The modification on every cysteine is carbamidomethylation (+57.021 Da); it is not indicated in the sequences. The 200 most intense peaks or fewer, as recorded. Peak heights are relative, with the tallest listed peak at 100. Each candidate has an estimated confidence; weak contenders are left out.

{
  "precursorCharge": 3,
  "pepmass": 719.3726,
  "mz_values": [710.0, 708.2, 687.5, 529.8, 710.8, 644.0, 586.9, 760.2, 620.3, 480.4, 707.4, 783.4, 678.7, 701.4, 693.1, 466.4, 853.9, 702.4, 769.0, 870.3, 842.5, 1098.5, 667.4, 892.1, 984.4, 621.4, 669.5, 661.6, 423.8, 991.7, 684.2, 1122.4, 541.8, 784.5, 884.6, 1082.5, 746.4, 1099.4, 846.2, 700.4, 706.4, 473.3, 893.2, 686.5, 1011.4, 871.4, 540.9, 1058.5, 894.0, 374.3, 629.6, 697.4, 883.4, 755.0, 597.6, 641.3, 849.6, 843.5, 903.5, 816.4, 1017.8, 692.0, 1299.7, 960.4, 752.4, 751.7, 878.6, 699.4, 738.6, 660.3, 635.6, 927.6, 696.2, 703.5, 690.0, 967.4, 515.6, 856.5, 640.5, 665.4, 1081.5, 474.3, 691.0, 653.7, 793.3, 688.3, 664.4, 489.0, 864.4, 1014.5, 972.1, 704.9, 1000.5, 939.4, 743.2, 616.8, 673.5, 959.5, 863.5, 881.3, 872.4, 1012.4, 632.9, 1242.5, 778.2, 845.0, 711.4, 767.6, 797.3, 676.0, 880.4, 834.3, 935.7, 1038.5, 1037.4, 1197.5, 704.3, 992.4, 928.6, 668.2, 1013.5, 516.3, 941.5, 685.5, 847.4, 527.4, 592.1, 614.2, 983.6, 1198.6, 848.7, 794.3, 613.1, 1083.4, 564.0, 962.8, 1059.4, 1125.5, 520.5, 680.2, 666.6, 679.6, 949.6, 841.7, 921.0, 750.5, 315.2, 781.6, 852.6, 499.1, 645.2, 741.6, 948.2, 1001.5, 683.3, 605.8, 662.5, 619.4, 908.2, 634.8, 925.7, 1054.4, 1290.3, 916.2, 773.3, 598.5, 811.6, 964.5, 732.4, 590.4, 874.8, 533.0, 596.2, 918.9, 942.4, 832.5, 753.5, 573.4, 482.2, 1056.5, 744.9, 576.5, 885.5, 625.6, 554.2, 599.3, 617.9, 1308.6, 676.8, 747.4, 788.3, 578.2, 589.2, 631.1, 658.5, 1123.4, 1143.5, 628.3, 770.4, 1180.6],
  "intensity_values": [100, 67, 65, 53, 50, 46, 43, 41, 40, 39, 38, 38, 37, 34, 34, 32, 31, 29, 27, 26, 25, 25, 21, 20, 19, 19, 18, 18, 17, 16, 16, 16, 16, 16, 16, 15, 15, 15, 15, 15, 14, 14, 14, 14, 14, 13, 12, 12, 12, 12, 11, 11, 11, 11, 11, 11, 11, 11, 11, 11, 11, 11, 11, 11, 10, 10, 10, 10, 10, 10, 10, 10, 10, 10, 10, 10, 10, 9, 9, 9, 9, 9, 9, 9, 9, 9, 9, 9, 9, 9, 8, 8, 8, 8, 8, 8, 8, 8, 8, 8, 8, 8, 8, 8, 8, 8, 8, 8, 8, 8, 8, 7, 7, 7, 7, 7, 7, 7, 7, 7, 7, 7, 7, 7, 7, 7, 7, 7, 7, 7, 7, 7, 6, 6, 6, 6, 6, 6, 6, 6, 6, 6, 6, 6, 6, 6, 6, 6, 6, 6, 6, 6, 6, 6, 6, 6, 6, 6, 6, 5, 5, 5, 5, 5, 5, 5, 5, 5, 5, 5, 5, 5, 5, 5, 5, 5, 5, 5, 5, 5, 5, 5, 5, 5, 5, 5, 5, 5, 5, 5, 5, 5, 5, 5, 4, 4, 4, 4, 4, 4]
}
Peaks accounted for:
ion	m/z
y(3)	374.3
y(4)	473.3
y(5)	620.3
y(6)	783.4
y(7)	870.3
y(8)	984.4
y(9)	1098.5
y(10)	1197.5
y(17)++	1000.5
b(9)	959.5
b(9)++	480.4
b(10)	1058.5
b(10)++	529.8
b(11)++	586.9
b(12)++	644.0
b(13)++	687.5
b(14)++	769.0
b(15)++	842.5
b(16)++	892.1
b(17)++	927.6
y(8)-NH3	967.4
b(18)++ or y(17)-H2O++	991.7
y(5) M+1	621.4
y(6) M+1	784.5
y(7) M+1	871.4
b(10) M+1	1059.4
y(9) M+1	1099.4
y(10) M+1	1198.6
Candidate: GVTLSHHNIVNNSYFVAQR [99%]
Chemical formula: C95H146N30O28; Monoisotopic mass: 2155.0923 Da; Precursor mass error: +1.7 ppm; Explained intensity: 26%; Bond coverage: 10 of 18; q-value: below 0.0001; Observed mass: 2155.096 Da

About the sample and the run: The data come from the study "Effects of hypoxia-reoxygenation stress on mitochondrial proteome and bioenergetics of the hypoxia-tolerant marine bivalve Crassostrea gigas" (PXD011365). Organism(s): Magallana gigas. Sample details: material: gill mitochondria; extract: phosphoprotein-enriched mitochondrial proteins. Protein cleavage by trypsin. The fragment scans are low resolution (about ±0.5 m/z).